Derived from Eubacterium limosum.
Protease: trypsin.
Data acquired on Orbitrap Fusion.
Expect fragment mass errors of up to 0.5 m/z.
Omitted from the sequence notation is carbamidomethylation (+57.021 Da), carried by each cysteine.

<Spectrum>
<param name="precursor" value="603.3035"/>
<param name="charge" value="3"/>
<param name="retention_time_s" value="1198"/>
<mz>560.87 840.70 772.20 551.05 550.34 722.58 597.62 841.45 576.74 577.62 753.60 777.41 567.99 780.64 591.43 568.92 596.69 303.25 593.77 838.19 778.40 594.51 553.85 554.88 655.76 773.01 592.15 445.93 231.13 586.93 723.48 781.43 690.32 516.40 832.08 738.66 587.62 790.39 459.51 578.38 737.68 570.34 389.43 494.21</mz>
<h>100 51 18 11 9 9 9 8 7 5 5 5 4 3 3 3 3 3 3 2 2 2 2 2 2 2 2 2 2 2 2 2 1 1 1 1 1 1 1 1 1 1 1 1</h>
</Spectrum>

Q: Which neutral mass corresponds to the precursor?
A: It comes to 1806.889 Da, via (m/z − 1.00728) × 3.

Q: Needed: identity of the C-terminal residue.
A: Arginine (R).

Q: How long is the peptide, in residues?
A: 14 amino acid residues.

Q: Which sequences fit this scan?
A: KHVYFNELSEEEKR
Match confidence: 99%

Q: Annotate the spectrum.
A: 303.25 y2, 551.05 b9-18^2, 560.87 y13^3, 597.62 prec-18^3, 722.58 y11^2, 753.60 b12^2, 772.20 y12^2, 777.41 y6, 778.40 y6 isotope, 840.70 y13^2

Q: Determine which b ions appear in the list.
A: b12.

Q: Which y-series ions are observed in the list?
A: y2, y6, y11, y12 and y13.

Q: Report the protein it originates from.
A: FAD/NAD(P)-binding oxidoreductase (B2M23_13990, A0AAC9QVW7), residues 385 to 398; it is shared, with other genes numbering 1.